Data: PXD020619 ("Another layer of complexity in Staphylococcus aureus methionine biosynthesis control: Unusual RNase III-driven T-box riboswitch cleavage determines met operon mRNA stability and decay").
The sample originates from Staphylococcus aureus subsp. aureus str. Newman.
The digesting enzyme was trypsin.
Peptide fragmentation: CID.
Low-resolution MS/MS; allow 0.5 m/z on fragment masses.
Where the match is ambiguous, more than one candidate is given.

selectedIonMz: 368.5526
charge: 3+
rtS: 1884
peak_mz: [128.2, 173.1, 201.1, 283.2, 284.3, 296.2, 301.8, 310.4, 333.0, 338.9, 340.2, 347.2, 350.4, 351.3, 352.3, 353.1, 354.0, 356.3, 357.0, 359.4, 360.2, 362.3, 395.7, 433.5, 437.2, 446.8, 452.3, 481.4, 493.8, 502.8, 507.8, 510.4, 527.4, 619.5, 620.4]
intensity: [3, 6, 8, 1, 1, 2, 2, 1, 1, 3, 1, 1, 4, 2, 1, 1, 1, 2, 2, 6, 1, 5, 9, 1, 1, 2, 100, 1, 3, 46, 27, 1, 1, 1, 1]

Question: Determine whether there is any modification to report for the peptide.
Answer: Yes: a heavy SILAC label on R5 and a heavy SILAC label on R9.

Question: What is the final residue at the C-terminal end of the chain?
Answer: That is arginine (R).

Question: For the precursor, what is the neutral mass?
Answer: Neutral mass = 3 × (m/z − 1.00728) = 1102.636 Da.

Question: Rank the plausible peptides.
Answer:
  VTINR(+10)PEVR(+10) (confidence 0.99)

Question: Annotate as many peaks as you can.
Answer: 338.9 y_5^2+ | 395.7 y_6^2+ | 452.3 y_7^2+ | 502.8 y_8^2+ | 201.1 b_2 | 493.8 y_8-H2O^2+ | 173.1 a_2

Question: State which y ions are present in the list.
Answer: y5, y6, y7 and y8.

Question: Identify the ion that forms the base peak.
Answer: m/z 452.3 is labelled y_7^2+, which refers to the last 7 residues (INRPEVR), charge 2+.

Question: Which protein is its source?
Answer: 1,4-dihydroxy-2-naphthoyl-CoA synthase (menB, Q99V48), residues 26 to 34.

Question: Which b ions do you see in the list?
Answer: b2.